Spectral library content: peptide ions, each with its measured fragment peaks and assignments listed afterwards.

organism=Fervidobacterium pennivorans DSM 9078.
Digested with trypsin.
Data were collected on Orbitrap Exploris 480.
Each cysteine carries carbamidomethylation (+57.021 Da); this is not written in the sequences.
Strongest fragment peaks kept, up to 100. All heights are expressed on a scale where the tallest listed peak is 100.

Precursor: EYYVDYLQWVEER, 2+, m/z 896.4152
120.081 16
125.071 4
129.102 17
130.086 4
136.075 100 immonium Y
147.113 12
159.091 7 immonium W
171.113 4
175.119 18 y1+
183.113 4
185.164 5
199.144 4
200.139 17
201.122 4 int. VE-CO
213.160 10
217.137 3
218.150 11
221.092 8
226.553 12
228.134 23
229.116 8 int. VE
232.118 8
235.144 14 int. YV-CO
242.150 7 int. LQ
245.132 5
247.107 11
258.108 7
259.086 4
260.197 8
263.139 6 int. YV
265.118 49 a2+
275.101 9 b2-H2O+
276.136 5
279.096 5 int. DY
285.158 4
293.113 47 b2+
300.154 9
304.161 15 y2+
320.161 5
327.130 4
333.176 5
343.156 4
344.200 7
371.191 11
378.165 15 int. YVD
391.243 12
392.181 6 int. DYL
433.202 14 y3+
434.225 12
438.165 12 b3-H2O+
448.218 8
456.176 11 b3+
489.192 5
506.218 20
532.271 12 y4+
533.294 11
537.233 4 b4-H2O+
544.239 4 int. WVEE
561.265 7
579.311 4
620.233 4
632.360 11
633.374 7
637.260 9
652.247 5
669.330 13
670.317 5
693.354 8
718.351 24 y5+
731.431 6
732.445 5
750.352 3
792.425 7
828.392 4 y6-H2O+
829.384 8 y6-NH3+
846.410 32 y6+
860.479 4
879.429 13
881.485 3
903.461 5
920.482 10
959.493 30 y7+
1006.558 4
1007.346 3
1007.581 6
1033.565 13
1034.550 4
1122.568 32
1132.638 5
1136.603 4
1220.561 3 y9-NH3+
1223.426 13
1237.584 67 y9+
1247.660 21
1248.647 8
1265.644 6
1336.652 32 y10+
1346.730 10
1479.740 3
1499.710 16 y11+
Est. probability: 0.99

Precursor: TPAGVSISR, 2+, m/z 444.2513
120.081 12
127.087 3
129.102 100
130.086 18
133.061 8
136.076 6
141.102 14
143.118 10
147.113 26
149.045 6
152.082 5
153.102 3
155.082 5
157.096 4
157.133 4
158.092 4 y1-NH3+
167.055 6
169.097 13
171.113 25 a2+
171.149 7
173.092 6
173.128 17
175.119 25 y1+
178.053 5
181.096 3 b2-H2O+
183.149 6
185.131 3
185.165 20
186.124 3
195.113 3
197.164 3
199.108 19 b2+
199.144 17
199.180 21
201.087 3
201.123 13
213.160 6
215.139 3
226.119 6 int. PAG
226.552 8
227.101 3
227.176 4
229.120 3
231.149 3
234.145 7
242.114 3
246.145 14
246.181 4
252.133 5 b3-H2O+
258.162 3
270.146 4 b3+
279.145 3
287.150 7
293.669 6
297.193 4
304.177 4
313.151 3
317.217 4
341.018 9
344.195 5
355.200 3
359.028 36
360.234 3
365.193 6
365.694 11
373.206 7
393.727 26 y8++
403.231 3
435.243 3 precursor-H2O++
436.258 9
448.260 5
462.267 18 y4+
501.303 12
530.331 5
532.269 9
559.800 7
561.335 6 y5+
564.320 3
576.353 6
586.330 18
609.332 4
614.394 6
618.356 43 y6+
632.319 4
643.306 4
646.395 3
659.372 23
661.314 36
672.364 3 y7-NH3+
673.344 7
674.359 5
677.322 4
687.379 7
689.394 54 y7+
729.385 3
730.379 6
761.457 7
773.405 4
774.399 17
786.447 7 y8+
Est. probability: 0.99

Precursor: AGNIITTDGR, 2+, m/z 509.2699
120.080 12
121.159 2
129.066 16 b2+
129.102 20
129.111 2
130.086 7
131.081 10
136.076 4
137.950 2
143.118 2
147.113 14
155.118 2
157.134 6
158.092 5 y1-NH3+
159.076 7
171.149 3
172.072 6 int. GN
173.129 16
175.087 3
175.119 19 y1+
183.114 3
185.092 4
185.128 2
187.144 3 int. IT-CO
197.128 4 int. IT-H2O
198.087 4
199.180 3
200.139 14 int. NI-CO
201.123 3
209.104 3
210.026 4
215.116 3 a3+
215.139 3 int. IT
217.083 3 int. TD
226.552 23
228.134 4 int. NI
232.140 49 y2+
237.122 2
239.114 3
240.135 4
243.109 69 b3+
243.140 4
247.109 3
256.094 2
266.143 2
267.104 3
274.187 7
275.106 2
285.157 4 int. GNI
294.182 9
304.160 3
311.172 17
328.198 32 a4+
329.195 3
347.167 4 y3+
353.218 4
356.192 18 b4+
373.177 3
381.215 4
400.698 5
417.215 2
424.257 11
433.201 2
441.277 3
448.213 9 y4+
473.233 3
487.220 2
492.247 16
502.583 2
504.241 7
531.271 9
540.803 3
549.262 77 y5+
549.370 4
568.264 2
644.336 4 y6-H2O+
645.331 3
662.346 100 y6+
672.317 2
678.352 5
679.360 5
680.363 6
690.339 13
711.333 2
775.432 15 y7+
801.378 5
803.426 4
807.386 4
808.401 7
809.406 8
818.399 8
904.472 4
945.457 3
946.465 7
947.479 3
1046.515 3
Est. probability: 0.99